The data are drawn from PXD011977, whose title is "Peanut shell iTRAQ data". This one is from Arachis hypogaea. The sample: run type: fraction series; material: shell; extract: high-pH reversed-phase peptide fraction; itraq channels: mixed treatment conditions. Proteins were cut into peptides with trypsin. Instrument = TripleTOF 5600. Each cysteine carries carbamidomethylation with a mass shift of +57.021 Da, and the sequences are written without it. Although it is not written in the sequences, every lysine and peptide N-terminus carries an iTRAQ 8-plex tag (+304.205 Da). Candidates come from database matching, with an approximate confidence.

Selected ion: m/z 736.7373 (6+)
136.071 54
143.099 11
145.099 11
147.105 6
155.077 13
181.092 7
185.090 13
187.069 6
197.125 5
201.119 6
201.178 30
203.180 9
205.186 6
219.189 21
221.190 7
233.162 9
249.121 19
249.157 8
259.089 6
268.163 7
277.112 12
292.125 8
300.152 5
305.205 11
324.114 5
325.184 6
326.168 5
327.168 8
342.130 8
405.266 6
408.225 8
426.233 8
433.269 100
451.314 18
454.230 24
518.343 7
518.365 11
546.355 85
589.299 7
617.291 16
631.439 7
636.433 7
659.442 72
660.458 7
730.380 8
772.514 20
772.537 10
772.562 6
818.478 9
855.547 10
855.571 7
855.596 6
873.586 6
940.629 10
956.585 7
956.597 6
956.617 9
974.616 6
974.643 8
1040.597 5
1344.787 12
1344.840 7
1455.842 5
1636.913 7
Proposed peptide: QLLLTTPGLGEYISGSILFEETLYQSTTDGKK
Assignment confidence: 90%
Modified residues: only the fixed ones; Elemental formula: C179[13C]21H324N45[15N]3O62; Theoretical neutral mass: 4414.4291 Da; Protein's organism: Arachis hypogaea; Observed mass: 4414.380 Da
Fragment matches: y1+ (451.314) | y3+ (940.629) | y7+ (1344.787) | y9++ (818.478) | b1+ (433.269) | b2+ (546.355) | b3+ (659.442) | b4+ (772.514) | b5+ (873.586) | b6+ (974.616) | y8-NH3+ (1455.842) | b5-H2O+ (855.571) | b6-H2O+ (956.617) | a2+ (518.365) | a3+ (631.439) | int(GE) (187.069) | int(EE) (259.089) | int(PGL) (268.163) | int(TTP) (300.152) | int(PGLG) (325.184) | int(PGLGE) (454.230) | int(PGLGEY) (617.291)